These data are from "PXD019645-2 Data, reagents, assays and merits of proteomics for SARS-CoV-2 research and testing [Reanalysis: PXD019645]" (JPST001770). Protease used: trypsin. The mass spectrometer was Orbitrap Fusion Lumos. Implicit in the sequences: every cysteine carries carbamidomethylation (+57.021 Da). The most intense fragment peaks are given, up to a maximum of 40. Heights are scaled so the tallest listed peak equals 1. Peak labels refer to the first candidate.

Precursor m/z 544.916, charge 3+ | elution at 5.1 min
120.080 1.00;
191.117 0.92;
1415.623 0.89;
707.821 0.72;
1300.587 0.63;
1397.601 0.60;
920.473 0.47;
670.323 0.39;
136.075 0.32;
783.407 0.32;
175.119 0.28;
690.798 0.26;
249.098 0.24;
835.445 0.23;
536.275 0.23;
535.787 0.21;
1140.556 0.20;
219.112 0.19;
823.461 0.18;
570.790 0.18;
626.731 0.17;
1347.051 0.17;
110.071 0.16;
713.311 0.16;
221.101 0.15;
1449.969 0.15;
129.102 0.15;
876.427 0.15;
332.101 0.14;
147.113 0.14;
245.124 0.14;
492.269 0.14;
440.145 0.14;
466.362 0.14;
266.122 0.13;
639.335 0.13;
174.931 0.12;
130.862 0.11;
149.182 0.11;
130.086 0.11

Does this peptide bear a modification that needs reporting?
Negative.

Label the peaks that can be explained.
y1 +R (175.119) | y5 (670.323) | y6 +L (783.407) | y7 +H (920.473) | y9 +GY (1140.556) | y9^2 (570.790) | y10 +C (1300.587) | y11^2 +N (707.821) | b2 +AF (219.112) | y11-NH3 (1397.601) | a2 (191.117) | NCG internal (332.101) | Imm-H (110.071) | Imm-F (120.080) | Imm-Y (136.075)

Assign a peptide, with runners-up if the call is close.
AFNCGYHLTQHER (secure, 99%)

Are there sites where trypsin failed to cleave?
There are none.

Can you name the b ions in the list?
b2.

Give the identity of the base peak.
It is Imm-F at m/z 120.080: the immonium ion of phenylalanine.

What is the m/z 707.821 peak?
The ion y11^2 gives the peak at m/z 707.821; it corresponds to the last 11 residues (NCGYHLTQHER), charge 2+.